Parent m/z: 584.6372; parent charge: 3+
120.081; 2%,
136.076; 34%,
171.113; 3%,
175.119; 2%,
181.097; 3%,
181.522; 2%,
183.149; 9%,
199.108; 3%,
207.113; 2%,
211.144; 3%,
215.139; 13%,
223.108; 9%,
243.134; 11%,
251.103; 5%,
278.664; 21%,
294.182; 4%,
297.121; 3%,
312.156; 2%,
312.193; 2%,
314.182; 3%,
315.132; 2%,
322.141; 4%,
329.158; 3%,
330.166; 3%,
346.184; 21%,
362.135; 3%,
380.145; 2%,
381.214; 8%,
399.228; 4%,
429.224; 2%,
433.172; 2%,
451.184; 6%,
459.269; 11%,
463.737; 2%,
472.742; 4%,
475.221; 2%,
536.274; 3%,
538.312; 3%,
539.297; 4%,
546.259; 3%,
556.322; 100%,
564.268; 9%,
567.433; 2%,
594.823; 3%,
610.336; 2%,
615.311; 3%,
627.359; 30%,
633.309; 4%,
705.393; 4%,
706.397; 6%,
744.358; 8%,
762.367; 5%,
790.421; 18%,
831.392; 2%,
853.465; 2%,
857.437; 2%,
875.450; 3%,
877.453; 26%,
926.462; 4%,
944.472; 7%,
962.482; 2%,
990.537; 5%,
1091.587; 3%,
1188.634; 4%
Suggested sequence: IESYAPTLSYAPIGGGR (0.99)
Monoisotopic mass: 1750.8890 Da; Share of listed intensity explained: 87%; Cleavages seen: 12 of 16; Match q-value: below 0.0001; Species: Pisum sativum; Measured neutral mass: 1750.890 Da
Matched peaks:
| m/z | ion |
|---|---|
| 136.076 | imm(Y) |
| 171.113 | internal IG |
| 175.119 | y1 |
| 181.097 | internal PT-18 |
| 183.149 | internal PI-28 |
| 199.108 | internal PT |
| 211.144 | internal PI |
| 215.139 | a2 |
| 223.108 | internal SY-28 |
| 243.134 | b2 |
| 251.103 | internal SY |
| 278.664 | y6^2 |
| 294.182 | internal PTL-18 |
| 312.156 | b3-18 |
| 312.193 | internal PTL |
| 314.182 | y7^2 |
| 322.141 | internal SYA |
| 329.158 | y4-17 |
| 330.166 | b3 |
| 346.184 | y4 |
| 362.135 | internal ESY-18 |
| 380.145 | internal ESY |
| 451.184 | internal ESYA |
| 459.269 | y5 |
| 475.221 | b4-18 |
| 536.274 | a5 |
| 539.297 | y6-17 |
| 546.259 | b5-18 |
| 556.322 | y6 |
| 564.268 | b5 |
| 594.823 | y12^2 |
| 610.336 | y7-17 |
| 627.359 | y7 |
| 744.358 | b7-18 |
| 762.367 | b7 |
| 790.421 | y8 |
| 857.437 | b8-18 |
| 875.450 | b8 |
| 877.453 | y9 |
| 944.472 | b9-18 |
| 962.482 | b9 |
| 990.537 | y10 |
| 1091.587 | y11 |
| 1188.634 | y12 |

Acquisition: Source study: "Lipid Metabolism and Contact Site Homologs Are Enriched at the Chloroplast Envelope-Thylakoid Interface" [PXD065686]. Organism: Lathyrus oleraceus. Conditions of this sample: material: chloroplast membrane fraction; extract: sucrose gradient membrane fraction, in-gel tryptic digest. Proteins were digested with trypsin. What were the spectra measured on? Orbitrap Eclipse.